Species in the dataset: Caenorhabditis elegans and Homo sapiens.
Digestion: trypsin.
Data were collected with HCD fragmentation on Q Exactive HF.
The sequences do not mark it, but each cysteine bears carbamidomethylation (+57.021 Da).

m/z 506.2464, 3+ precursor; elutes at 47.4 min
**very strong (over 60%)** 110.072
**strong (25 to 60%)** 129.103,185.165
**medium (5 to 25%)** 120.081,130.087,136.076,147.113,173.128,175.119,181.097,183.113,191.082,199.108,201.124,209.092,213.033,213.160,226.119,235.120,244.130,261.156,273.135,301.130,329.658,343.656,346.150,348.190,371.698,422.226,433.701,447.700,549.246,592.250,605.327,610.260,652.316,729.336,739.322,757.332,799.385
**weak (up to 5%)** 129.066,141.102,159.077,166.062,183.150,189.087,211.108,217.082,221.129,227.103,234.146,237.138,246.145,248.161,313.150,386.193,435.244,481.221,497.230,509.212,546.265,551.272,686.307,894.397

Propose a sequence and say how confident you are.
EPHYTFHVGTSNK
Est. probability: 0.99

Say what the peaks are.
- Imm-H, 110.07
- Imm-F, 120.08
- y1-H2O+, 129.10
- y1-NH3+, 130.09
- Imm-Y, 136.08
- y1+, 147.11
- internal-GT, 159.08
- internal-TS, 189.09
- a2+, 199.11
- b2-H2O+, 209.09
- b2+, 227.10
- internal-PH, 235.12
- y2-NH3+, 244.13
- y2+, 261.16
- internal-HY-CO, 273.14
- internal-HY, 301.13
- b3-H2O+, 346.15
- y3+, 348.19
- y7++, 371.70
- b7-H2O++, 447.70
- b8-H2O++, 497.23
- b4-H2O+, 509.21
- internal-HYTF, 549.25
- y6+, 605.33
- b5-H2O+, 610.26
- b6-H2O+, 757.33
- b7-H2O+, 894.40
Further peaks fit a co-eluting peptide: VIFTESSTK (2+), giving b2+ 213.16, y2+ 248.16, y4+ 422.23, y5+ 551.27, y6+ 652.32, y7+ 799.39